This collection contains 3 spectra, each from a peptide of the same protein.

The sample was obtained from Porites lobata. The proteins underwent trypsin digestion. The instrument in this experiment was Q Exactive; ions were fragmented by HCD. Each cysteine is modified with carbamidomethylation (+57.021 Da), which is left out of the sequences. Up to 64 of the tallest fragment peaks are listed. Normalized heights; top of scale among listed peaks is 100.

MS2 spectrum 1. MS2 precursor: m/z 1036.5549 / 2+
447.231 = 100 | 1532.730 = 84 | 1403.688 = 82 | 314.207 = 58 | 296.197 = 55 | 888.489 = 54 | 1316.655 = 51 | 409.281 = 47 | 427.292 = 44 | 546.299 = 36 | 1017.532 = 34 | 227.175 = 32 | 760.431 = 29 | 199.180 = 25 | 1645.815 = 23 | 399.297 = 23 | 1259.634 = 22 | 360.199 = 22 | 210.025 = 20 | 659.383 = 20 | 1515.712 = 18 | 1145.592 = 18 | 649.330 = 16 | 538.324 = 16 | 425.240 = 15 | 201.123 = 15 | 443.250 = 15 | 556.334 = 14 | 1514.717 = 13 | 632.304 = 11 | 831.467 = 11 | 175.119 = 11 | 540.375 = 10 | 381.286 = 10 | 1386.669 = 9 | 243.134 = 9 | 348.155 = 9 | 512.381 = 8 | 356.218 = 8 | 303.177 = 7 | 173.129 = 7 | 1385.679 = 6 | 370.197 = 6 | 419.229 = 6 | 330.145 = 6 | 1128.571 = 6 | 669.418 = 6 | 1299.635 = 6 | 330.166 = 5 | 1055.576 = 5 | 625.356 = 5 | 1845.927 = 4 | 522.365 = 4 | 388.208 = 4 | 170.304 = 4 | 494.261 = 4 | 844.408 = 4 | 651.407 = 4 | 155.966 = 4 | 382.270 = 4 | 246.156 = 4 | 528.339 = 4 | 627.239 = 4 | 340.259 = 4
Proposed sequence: ILSLIESGNQEGATLVSGGAR
Conf.: 99%
Could also be: n/a
Peak annotations:
* 173.129 = int LS-CO
* 175.119 = y1+
* 199.180 = a2+
* 201.123 = int LS
* 227.175 = b2+
* 243.134 = int IE
* 246.156 = y2+
* 296.197 = b3-H2O+
* 303.177 = y3+
* 314.207 = b3+
* 330.166 = int IES
* 356.218 = int LIE
* 360.199 = y4+
* 399.297 = a4+
* 409.281 = b4-H2O+
* 427.292 = b4+
* 443.250 = int SLIE
* 447.231 = y5+
* 512.381 = a5+
* 522.365 = b5-H2O+
* 540.375 = b5+
* 546.299 = y6+
* 651.407 = b6-H2O+
* 659.383 = y7+
* 669.418 = b6+
* 760.431 = y8+
* 831.467 = y9+
* 888.489 = y10+
* 1017.532 = y11+
* 1055.576 = b10+
* 1128.571 = y12-NH3+
* 1145.592 = y12+
* 1259.634 = y13+
* 1299.635 = y14-NH3+
* 1316.655 = y14+
* 1385.679 = y15-H2O+
* 1386.669 = y15-NH3+
* 1403.688 = y15+
* 1514.717 = y16-H2O+
* 1515.712 = y16-NH3+
* 1532.730 = y16+
* 1645.815 = y17+
* 1845.927 = y19+

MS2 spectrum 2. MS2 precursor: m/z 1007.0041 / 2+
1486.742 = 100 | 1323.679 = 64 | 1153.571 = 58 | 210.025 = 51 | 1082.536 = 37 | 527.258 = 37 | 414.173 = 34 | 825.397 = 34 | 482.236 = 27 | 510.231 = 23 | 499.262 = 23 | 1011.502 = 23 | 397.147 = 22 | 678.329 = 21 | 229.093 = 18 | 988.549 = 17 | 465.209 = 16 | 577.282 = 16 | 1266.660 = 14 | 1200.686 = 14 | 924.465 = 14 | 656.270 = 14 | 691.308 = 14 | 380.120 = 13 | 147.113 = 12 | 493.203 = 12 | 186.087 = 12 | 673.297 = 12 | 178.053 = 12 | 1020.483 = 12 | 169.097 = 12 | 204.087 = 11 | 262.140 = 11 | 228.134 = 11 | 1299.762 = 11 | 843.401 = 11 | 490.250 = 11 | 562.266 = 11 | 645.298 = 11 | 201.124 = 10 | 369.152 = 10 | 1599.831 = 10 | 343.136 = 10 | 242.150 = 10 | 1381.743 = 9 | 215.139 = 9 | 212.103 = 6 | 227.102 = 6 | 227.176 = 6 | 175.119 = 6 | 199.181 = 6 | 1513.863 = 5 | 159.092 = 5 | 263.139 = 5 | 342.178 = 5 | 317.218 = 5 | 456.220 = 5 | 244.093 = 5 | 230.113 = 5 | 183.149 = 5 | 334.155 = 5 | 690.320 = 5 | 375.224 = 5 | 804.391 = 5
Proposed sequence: ANNNIYGLAASVFTSDIDK
Conf.: 99%
Could also be: n/a
Peak annotations:
* 147.113 = y1+
* 186.087 = b2+
* 212.103 = int AAS-H2O
* 228.134 = int NI
* 229.093 = int NN
* 230.113 = int AAS
* 242.150 = int GLA
* 262.140 = y2+
* 342.178 = int NNI
* 343.136 = int NNN
* 375.224 = y3+
* 397.147 = b4-NH3+
* 414.173 = b4+
* 456.220 = int NNNI
* 490.250 = y4+
* 499.262 = a5+
* 510.231 = b5-NH3+
* 527.258 = b5+
* 577.282 = y5+
* 673.297 = b6-NH3+
* 678.329 = y6+
* 690.320 = b6+
* 825.397 = y7+
* 843.401 = b8-NH3+
* 924.465 = y8+
* 1011.502 = y9+
* 1082.536 = y10+
* 1153.571 = y11+
* 1266.660 = y12+
* 1323.679 = y13+
* 1486.742 = y14+
* 1599.831 = y15+

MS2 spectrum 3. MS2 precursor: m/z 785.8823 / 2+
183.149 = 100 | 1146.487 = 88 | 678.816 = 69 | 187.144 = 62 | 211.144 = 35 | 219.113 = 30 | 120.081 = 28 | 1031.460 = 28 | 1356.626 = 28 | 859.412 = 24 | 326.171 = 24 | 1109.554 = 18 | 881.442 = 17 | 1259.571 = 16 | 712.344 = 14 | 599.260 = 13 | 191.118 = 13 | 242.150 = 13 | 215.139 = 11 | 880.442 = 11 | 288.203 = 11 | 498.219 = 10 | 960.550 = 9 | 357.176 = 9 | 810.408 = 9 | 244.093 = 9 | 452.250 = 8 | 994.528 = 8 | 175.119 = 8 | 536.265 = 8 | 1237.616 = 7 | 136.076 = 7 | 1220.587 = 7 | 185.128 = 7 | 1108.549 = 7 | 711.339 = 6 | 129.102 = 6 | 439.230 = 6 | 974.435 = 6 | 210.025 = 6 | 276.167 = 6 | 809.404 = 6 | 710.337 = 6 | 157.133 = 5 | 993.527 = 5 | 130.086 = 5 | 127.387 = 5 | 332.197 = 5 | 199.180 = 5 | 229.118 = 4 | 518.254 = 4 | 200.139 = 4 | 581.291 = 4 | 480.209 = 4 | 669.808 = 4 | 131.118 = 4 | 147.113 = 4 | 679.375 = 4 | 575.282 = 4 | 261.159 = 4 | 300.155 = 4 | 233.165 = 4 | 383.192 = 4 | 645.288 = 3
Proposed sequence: TIPIDGDFLCYTR
Conf.: 99%
Could also be: n/a
Peak annotations:
* 120.081 = F immonium
* 136.076 = Y immonium
* 175.119 = y1+
* 183.149 = int IP-CO
* 187.144 = a2+
* 211.144 = int IP
* 215.139 = b2+
* 229.118 = int ID
* 233.165 = int FL-CO
* 261.159 = int FL
* 276.167 = y2+
* 326.171 = int PID
* 383.192 = int PIDG
* 439.230 = y3+
* 498.219 = int PIDGD
* 599.260 = y4+
* 645.288 = int PIDGDF
* 669.808 = y11-H2O++
* 678.816 = y11++
* 712.344 = b7+
* 859.412 = b8+
* 974.435 = y7+
* 1031.460 = y8+
* 1146.487 = y9+
* 1259.571 = y10+
* 1356.626 = y11+
Probably co-isolated: FAIQDIAVEESFAK (2+, m/z 784.40): y1+ 147.113, b2+ 219.113, b3+ 332.197, y4+ 452.250, b5+ 575.282, y5+ 581.291, y6+ 710.337, y7+ 809.404, y8+ 880.442, y9+ 993.527, y10+ 1108.549

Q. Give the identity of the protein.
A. Aldehyde dehydrogenase domain-containing protein (PLOB_00021531, A0ABN8NKE3).

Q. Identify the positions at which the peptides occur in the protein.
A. TIPIDGDFLCYTR (173-185), ILSLIESGNQEGATLVSGGAR (383-403), ANNNIYGLAASVFTSDIDK (450-468).

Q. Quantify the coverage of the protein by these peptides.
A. 53 out of 530 residues (10%).